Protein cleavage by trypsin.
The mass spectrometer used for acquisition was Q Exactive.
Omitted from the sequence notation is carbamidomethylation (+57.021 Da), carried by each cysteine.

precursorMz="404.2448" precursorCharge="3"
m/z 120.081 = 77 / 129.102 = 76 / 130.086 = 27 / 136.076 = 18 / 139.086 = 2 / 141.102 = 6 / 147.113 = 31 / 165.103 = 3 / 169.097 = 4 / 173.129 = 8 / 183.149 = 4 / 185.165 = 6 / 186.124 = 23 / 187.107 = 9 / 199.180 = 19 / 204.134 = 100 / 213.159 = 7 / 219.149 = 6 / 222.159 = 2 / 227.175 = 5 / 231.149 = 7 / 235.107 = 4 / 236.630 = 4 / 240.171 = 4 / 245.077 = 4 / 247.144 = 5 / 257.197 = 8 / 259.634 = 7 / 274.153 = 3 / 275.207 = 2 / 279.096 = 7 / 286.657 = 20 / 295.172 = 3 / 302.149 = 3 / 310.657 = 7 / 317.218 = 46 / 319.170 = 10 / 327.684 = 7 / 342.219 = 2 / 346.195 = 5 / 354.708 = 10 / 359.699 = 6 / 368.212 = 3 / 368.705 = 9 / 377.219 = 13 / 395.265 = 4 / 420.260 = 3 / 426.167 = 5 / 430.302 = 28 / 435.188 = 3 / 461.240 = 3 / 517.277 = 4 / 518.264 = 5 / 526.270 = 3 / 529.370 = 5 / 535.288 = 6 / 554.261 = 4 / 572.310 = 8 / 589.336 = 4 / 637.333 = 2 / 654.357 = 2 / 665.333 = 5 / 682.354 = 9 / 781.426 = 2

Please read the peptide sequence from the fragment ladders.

Converting the precursor at m/z 404.2448 (3+) to neutral mass gives 1209.713 Da.

y fragments, read from the C-terminus, starting with one water and one proton (19.018):
y1 147.113: +128.095 = K
y2 204.134: +57.021 = G
y3 317.218: +113.084 = L/I
y4 430.302: +113.084 = L/I
y5 529.370: +99.068 = V
Taking the last y ion from MH+ leaves 681.35 = a gap, left open

Start at 1.007 (a proton) and follow the b series from the N-terminus:
b2 257.197: +256.190 = perhaps K + K
b3 420.260: +163.063 = Y
b4 535.288: +115.028 = D
b5 682.354: +147.066 = F
b6 781.426: +99.072 = V

The steps fix (256.190 Da)YDFVLLGK, where a mass stands for residues that they leave open. Mass does not tell L from I, so L stands for either.

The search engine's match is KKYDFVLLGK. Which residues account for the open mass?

256.190: KK, 256.190 by calculation
Its calculated mass is 1209.712 Da, and the precursor gives 1209.713.

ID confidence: secure, 99%
Assignments:
147.113 → y1+
204.134 → y2+
317.218 → y3+
430.302 → y4+
529.370 → y5+
257.197 → b2+
129.102 → b2++
420.260 → b3+
535.288 → b4+
682.354 → b5+
781.426 → b6+
130.086 → y1-NH3+
186.124 → y2-H2O+
187.107 → y2-NH3+
240.171 → b2-NH3+
517.277 → b4-H2O+
518.264 → b4-NH3+
259.634 → b4-NH3++
665.333 → b5-NH3+
654.357 → a5+
185.165 → int(VL-CO)
199.180 → int(LL-CO)
213.159 → int(VL)
219.149 → int(FV-CO)
227.175 → int(LL)
247.144 → int(FV)
279.096 → int(YD)
426.167 → int(YDF)
554.261 → int(KYDF)
120.081 → imm(F)
136.076 → imm(Y)